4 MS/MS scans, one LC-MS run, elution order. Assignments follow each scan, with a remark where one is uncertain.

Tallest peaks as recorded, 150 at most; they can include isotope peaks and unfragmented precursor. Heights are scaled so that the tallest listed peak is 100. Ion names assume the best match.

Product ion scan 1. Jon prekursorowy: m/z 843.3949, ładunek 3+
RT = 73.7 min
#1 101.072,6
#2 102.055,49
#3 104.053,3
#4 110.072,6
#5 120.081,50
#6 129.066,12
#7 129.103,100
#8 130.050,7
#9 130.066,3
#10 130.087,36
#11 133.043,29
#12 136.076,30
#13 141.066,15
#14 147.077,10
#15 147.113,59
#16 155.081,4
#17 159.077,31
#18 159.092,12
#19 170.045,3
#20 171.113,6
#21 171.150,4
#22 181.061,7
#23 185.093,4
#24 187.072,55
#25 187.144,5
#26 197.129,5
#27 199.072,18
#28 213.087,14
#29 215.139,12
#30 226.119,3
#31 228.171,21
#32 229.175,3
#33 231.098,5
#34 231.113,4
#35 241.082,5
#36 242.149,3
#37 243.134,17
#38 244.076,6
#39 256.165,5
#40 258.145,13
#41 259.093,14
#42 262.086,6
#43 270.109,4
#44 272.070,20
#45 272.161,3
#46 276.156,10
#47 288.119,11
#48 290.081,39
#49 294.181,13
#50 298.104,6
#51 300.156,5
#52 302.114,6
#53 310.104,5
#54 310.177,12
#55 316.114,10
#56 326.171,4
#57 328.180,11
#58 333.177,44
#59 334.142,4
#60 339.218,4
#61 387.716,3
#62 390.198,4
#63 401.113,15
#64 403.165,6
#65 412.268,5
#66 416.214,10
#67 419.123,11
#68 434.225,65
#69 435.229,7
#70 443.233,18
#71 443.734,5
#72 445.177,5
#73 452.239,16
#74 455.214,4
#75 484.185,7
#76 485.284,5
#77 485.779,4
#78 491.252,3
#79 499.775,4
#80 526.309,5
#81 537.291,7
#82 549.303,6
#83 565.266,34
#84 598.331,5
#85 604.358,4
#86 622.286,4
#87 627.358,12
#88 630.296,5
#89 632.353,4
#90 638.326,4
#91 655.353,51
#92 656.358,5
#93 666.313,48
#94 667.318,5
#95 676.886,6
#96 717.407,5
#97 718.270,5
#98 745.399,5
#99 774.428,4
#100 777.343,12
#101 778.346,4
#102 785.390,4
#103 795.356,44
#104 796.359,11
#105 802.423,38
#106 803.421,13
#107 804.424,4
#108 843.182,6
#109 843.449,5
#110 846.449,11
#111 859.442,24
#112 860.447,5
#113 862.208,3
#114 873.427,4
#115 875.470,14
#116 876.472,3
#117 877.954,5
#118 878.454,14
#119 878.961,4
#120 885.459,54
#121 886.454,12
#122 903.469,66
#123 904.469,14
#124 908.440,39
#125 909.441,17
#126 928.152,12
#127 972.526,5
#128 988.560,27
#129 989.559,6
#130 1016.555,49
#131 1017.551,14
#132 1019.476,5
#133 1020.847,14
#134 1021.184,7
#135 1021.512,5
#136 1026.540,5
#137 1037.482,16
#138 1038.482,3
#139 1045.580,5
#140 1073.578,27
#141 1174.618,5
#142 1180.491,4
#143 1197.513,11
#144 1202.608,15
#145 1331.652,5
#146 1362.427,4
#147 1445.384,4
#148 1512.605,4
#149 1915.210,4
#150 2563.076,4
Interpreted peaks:
mz,ion
102.06,imm E
104.05,imm M
120.08,imm F
129.10,a1
130.09,y1-NH3
133.04,imm C(cam)
141.07,internal TG-H2O
147.11,y1
159.08,internal TG
171.11,internal LG
187.07,internal GE
187.14,internal TL-CO
197.13,internal TL-H2O
213.09,internal ET-H2O
215.14,internal TL
228.17,a2
229.18,a2 isotope
231.10,internal ET
241.08,internal EE-H2O
243.13,internal EL
256.17,b2
258.15,y2-H2O
259.09,internal EE
262.09,internal EC(cam)-CO
270.11,internal TGE-H2O
272.07,internal EC(cam)-H2O
272.16,internal TLG
276.16,y2
288.12,internal TGE
290.08,internal EC(cam)
298.10,internal GEE-H2O
300.16,internal LGE
316.11,internal GEE
328.18,b5++
333.18,y3
334.14,internal TMT
401.11,internal EEC(cam)-H2O
403.17,internal C(cam)EL
412.27,b3
416.21,y4-H2O
419.12,internal EEC(cam)
434.23,y4
435.23,y4 isotope
443.23,b7-H2O++
443.73,b7-H2O++ isotope
452.24,b7++
491.25,internal EFTL
499.78,b8-H2O++
526.31,b4
537.29,b9++
565.27,y5
627.36,a5
638.33,b5-NH3
655.35,b5
656.36,b5 isotope
666.31,y6
667.32,y6 isotope
774.43,a6
777.34,y7-H2O
778.35,y7-H2O isotope
785.39,b6-NH3
795.36,y7
796.36,y7 isotope
802.42,b6
803.42,b6 isotope
804.42,b6 2nd isotope
875.47,a7
876.47,a7 isotope
885.46,b7-H2O
903.47,b7
904.47,b7 isotope
908.44,y8
909.44,y8 isotope
988.56,a8
989.56,a8 isotope
1016.56,b8
1017.55,b8 isotope
1019.48,y9-H2O
1037.48,y9
1038.48,y9 isotope
1045.58,a9
1073.58,b9
1174.62,a10
1180.49,y10-NH3
1197.51,y10
1202.61,b10
1331.65,b11
Candidate sequences:
1. (cam)-VVRNEFTLGEEC(cam)ELETMTGEK | 75%
2. another sequence or form | 25%
Precursor neutral mass: 2527.163 Da

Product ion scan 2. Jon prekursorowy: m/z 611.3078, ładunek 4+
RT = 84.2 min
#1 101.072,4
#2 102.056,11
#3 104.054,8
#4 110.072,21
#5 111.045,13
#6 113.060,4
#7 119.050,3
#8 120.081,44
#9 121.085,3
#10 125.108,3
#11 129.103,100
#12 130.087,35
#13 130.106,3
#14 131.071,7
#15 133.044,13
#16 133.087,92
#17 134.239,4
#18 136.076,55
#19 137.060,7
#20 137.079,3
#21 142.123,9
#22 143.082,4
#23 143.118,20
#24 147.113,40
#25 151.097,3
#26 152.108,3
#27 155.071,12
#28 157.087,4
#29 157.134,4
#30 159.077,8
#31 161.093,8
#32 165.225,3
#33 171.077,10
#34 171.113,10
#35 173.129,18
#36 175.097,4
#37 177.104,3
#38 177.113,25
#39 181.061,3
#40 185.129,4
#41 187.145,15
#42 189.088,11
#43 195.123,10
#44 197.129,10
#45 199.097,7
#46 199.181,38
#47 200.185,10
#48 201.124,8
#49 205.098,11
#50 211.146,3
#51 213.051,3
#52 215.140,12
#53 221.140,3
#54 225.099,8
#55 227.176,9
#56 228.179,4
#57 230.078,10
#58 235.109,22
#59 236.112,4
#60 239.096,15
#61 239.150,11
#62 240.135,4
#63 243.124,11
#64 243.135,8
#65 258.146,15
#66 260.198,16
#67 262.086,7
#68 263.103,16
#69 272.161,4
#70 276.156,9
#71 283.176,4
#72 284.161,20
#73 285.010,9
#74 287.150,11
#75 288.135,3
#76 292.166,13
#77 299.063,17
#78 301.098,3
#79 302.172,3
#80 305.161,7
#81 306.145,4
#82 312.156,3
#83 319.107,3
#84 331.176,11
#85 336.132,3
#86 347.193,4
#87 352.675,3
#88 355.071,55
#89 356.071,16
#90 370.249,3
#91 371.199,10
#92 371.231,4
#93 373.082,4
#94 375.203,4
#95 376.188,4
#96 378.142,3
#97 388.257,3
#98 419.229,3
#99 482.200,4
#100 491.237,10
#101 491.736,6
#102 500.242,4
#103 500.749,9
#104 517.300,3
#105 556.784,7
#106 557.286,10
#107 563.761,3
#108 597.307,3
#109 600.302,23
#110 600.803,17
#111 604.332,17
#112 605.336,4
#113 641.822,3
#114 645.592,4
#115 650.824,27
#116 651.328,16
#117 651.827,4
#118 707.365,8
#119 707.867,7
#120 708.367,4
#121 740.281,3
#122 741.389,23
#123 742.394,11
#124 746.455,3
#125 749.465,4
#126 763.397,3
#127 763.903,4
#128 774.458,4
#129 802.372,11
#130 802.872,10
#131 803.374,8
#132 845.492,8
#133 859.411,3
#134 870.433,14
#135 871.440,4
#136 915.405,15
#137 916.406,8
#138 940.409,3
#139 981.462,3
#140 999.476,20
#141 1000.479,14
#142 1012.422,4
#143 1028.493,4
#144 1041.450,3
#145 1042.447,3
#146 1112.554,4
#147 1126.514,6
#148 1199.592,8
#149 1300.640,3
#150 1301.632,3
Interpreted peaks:
mz,ion
101.07,imm Q
102.06,imm E
110.07,imm H
120.08,imm F
121.09,imm F isotope
129.10,y1-H2O
130.09,y1-NH3
130.11,y1-H2O isotope
133.04,imm C(cam)
136.08,imm Y
137.08,imm Y isotope
147.11,y1
260.20,y2
272.16,internal TGI
284.16,internal LTS-H2O
288.14,internal FGT-H2O
292.17,b2
301.10,internal GTC(cam)-H2O
302.17,internal LTS
306.15,internal FGT
319.11,internal GTC(cam)
370.25,y3-H2O
371.20,y6++
371.23,y3-NH3
388.26,y3
482.20,internal HSEQ
491.24,y8-H2O++
491.74,y8-H2O++ isotope
500.24,y8++
500.75,y8++ isotope
517.30,y4
556.78,y9++
557.29,y9++ isotope
597.31,b5
600.30,y10++
600.80,y10++ isotope
604.33,y5
605.34,y5 isotope
641.82,y11-H2O++
650.82,y11++
651.33,y11++ isotope
651.83,y11++ 2nd isotope
707.37,y12++
707.87,y12++ isotope
708.37,y12++ 2nd isotope
741.39,y6
742.39,y6 isotope
763.90,y13++
870.43,y7
871.44,y7 isotope
915.41,b8
916.41,b8 isotope
981.46,y8-H2O
999.48,y8
1000.48,y8 isotope
1028.49,b9
1112.55,y9
1199.59,y10
1300.64,y11
Candidate sequences:
1. YKFGTC(cam)TGILTSLEEHSEQLK selected as M+1 | 99%
PTMs: carbamidomethylation on C6
Precursor neutral mass: 2441.202 Da (M+1 peak)
Order not fixed by the main ion series: Y1-K2, F3-T5, C6-G8

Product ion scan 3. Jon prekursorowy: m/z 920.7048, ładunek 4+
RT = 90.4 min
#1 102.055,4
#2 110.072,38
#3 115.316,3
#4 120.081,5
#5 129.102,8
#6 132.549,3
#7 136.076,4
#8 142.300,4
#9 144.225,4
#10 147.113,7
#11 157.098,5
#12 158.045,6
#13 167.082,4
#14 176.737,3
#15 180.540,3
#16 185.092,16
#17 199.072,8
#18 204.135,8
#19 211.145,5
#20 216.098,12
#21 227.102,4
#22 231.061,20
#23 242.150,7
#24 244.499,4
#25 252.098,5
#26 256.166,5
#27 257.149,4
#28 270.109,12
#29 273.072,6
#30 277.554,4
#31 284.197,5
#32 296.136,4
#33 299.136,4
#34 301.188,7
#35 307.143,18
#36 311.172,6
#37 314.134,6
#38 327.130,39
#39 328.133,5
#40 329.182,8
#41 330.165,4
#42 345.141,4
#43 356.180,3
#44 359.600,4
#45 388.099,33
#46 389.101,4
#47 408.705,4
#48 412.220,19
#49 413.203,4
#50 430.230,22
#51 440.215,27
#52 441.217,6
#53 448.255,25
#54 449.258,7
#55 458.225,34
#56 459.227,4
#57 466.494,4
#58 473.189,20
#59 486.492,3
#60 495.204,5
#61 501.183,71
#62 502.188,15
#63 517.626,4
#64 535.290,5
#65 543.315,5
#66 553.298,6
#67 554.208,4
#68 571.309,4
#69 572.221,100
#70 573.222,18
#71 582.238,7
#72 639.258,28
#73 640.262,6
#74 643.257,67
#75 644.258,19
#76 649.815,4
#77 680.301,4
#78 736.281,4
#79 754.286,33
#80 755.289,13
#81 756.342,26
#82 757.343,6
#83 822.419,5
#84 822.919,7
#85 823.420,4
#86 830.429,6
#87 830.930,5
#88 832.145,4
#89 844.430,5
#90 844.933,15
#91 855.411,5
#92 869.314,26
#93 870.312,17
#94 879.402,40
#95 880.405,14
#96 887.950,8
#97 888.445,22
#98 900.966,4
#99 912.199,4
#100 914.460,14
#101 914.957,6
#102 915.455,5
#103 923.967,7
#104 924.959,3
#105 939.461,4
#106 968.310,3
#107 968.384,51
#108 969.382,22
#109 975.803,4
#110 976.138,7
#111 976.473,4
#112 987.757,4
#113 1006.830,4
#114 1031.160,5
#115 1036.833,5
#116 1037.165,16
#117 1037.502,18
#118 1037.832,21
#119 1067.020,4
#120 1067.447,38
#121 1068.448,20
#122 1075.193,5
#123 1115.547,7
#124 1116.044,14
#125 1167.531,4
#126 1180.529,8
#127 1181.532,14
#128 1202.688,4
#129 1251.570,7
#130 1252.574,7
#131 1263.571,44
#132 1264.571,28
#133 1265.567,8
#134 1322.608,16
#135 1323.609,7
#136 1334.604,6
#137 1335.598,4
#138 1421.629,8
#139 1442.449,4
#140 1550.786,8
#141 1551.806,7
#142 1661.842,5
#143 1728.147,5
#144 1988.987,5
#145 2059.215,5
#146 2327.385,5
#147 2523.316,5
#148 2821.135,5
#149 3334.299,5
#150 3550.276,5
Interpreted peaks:
mz,ion
102.06,a1
110.07,imm H
120.08,imm F
129.10,y1-H2O
147.11,y1
199.07,b2-H2O
204.14,y2
216.10,internal SAG
242.15,internal AGL
270.11,b3-H2O
284.20,internal GLI
296.14,internal AHS
314.13,internal SPE
327.13,b4-H2O
328.13,b4-H2O isotope
329.18,internal SAGL
345.14,b4
430.23,a5
440.22,b5-H2O
441.22,b5-H2O isotope
448.26,y4
449.26,y4 isotope
458.23,b5
459.23,b5 isotope
535.29,y5
543.32,a6
553.30,b6-H2O
571.31,b6
879.40,y8
880.41,y8 isotope
888.45,b16-NH3++
923.97,b17-NH3++
1036.83,y29+++
1037.17,y29+++ isotope
1037.50,y29+++ 2nd isotope
1037.83,y29+++ 3rd isotope
1263.57,y12
1264.57,y12 isotope
1265.57,y12 2nd isotope
1334.60,y13
1335.60,y13 isotope
1421.63,y14
Candidate sequences:
1. ESAGLIPSPELQEWRVASVAHSAPSEAPSC(cam)SPFGK selected as M+1 | 90%
PTMs: carbamidomethylation on C30
Precursor neutral mass: 3678.790 Da (M+1 peak)
Order not fixed by the main ion series: E1-G4, P7-H21, P24-A27, P28-C30, P32-F33

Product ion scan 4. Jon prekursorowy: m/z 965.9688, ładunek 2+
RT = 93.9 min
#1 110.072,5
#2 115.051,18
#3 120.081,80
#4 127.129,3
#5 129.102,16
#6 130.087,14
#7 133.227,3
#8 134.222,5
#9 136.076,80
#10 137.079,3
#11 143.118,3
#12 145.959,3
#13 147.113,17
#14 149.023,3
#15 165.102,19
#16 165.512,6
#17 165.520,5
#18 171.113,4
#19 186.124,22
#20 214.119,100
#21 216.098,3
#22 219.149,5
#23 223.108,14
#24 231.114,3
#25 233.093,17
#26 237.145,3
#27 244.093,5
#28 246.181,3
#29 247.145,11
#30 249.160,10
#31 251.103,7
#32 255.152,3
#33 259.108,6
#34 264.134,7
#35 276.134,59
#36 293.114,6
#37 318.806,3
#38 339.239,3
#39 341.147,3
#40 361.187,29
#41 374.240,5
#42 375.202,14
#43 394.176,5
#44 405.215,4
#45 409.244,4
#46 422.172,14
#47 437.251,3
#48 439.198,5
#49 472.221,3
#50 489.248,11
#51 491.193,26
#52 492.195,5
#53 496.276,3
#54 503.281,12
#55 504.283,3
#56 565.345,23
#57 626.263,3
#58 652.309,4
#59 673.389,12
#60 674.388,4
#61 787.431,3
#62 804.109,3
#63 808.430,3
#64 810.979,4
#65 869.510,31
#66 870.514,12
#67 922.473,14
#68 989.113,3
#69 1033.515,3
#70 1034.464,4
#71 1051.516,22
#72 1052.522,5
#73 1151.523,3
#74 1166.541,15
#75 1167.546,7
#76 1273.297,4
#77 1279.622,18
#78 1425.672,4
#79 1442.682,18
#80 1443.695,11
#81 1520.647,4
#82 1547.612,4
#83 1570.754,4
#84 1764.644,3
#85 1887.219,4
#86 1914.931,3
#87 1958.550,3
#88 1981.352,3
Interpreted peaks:
mz,ion
115.05,b1
120.08,imm F
129.10,y1-H2O
130.09,y1-NH3
136.08,imm Y
137.08,imm Y isotope
147.11,y1
186.12,a2
214.12,b2
216.10,internal EN-CO
219.15,internal VF-CO
244.09,internal EN
246.18,y2
247.15,internal VF
276.13,internal FQ
361.19,b3
375.20,internal VFQ
405.22,internal QYI
409.24,y3
439.20,internal FQY
472.22,b4-NH3
489.25,b4
565.35,y4
652.31,b5
808.43,y6
922.47,y7
1033.52,y8-H2O
1051.52,y8
1052.52,y8 isotope
1166.54,y9
1167.55,y9 isotope
1279.62,y10
1425.67,y11-NH3
1442.68,y11
1443.70,y11 isotope
1570.75,y12
Candidate sequences:
1. (carb)-AVFQYIDENQDRYVK | 85%
2. another sequence or form | 15%
PTMs: carbamylation on the N-terminus
Mass error: +0.5 ppm
Precursor neutral mass: 1929.923 Da
Order not fixed by the main ion series: Q10-D11

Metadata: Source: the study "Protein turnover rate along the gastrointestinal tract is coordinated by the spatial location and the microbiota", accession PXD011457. This one is from Mus musculus. Recorded for this sample: fraction: SAX fraction pH 3. Digested with trypsin. Fragmented using HCD.